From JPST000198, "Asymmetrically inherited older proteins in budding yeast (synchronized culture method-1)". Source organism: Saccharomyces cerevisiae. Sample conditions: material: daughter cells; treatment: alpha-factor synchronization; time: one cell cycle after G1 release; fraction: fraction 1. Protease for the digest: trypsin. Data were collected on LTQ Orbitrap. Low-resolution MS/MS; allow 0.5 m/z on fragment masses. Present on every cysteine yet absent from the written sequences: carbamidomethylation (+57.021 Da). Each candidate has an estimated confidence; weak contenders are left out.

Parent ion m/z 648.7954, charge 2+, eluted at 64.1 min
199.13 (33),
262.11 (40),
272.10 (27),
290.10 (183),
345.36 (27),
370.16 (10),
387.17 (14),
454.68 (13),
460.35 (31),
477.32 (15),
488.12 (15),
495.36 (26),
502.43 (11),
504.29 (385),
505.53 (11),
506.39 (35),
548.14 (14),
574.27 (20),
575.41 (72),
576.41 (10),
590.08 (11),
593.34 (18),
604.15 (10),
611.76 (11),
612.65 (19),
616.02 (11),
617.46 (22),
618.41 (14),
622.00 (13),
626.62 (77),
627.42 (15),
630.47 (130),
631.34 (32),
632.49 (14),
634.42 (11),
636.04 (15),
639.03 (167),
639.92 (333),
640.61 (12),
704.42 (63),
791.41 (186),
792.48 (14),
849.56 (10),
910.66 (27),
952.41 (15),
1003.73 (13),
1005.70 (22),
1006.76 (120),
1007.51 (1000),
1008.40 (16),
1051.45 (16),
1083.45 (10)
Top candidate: M(ox)TKSEQQADSR, probability 0.30
Ion assignments: 262.11 (y2), 1007.51 (a9), 639.92 (parent-H2O++)